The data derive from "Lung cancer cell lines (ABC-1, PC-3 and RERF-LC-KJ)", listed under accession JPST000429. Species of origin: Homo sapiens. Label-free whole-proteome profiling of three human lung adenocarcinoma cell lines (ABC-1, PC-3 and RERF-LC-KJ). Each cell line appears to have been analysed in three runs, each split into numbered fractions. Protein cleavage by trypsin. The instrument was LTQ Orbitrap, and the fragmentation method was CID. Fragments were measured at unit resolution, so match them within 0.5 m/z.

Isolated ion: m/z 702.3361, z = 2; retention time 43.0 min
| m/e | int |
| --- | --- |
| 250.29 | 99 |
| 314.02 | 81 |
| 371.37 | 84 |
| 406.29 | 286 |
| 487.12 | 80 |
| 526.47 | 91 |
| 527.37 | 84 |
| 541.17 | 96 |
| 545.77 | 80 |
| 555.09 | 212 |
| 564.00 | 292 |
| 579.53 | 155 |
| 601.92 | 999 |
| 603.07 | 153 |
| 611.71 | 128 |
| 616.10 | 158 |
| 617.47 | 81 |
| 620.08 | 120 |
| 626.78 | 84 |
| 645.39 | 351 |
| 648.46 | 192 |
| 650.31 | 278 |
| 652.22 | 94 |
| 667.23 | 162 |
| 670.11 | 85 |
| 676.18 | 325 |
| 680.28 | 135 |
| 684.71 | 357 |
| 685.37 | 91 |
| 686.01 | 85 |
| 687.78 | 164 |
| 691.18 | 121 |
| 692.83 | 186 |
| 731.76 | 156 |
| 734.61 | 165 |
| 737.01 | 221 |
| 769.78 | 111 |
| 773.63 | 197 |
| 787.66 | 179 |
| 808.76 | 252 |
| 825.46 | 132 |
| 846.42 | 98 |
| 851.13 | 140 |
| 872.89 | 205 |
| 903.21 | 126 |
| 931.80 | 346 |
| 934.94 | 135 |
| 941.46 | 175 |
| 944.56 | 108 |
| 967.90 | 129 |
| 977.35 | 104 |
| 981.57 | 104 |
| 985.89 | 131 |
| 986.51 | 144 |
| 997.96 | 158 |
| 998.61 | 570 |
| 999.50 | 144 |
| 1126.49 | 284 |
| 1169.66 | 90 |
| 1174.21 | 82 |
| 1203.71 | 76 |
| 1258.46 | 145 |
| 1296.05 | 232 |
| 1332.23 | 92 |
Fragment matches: y5 = 579.53, y6 = 680.28, y9 = 941.46, y10 = 998.61, y11 = 1126.49, y11++ = 564.00, y12++ = 645.39, b3 = 406.29, b6 = 667.23, b8 = 825.46, b6-NH3 = 650.31, a2 = 250.29, y10 M+1 = 999.50
Best hit: NYQGGFGTTLM[Oxidation]AK - very high
Molecular formula: C61H94N16O20S | Calculated monoisotopic mass: 1402.6551 Da | Error: +1.8 ppm | Bonds covered: 7 of 12 | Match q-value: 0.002 | Protein: 3-hydroxyisobutyrate dehydrogenase, mitochondrial (HIBADH, P31937) | Location: 272-284 | Protein's organism: Homo sapiens | Precursor neutral mass: 1402.658 Da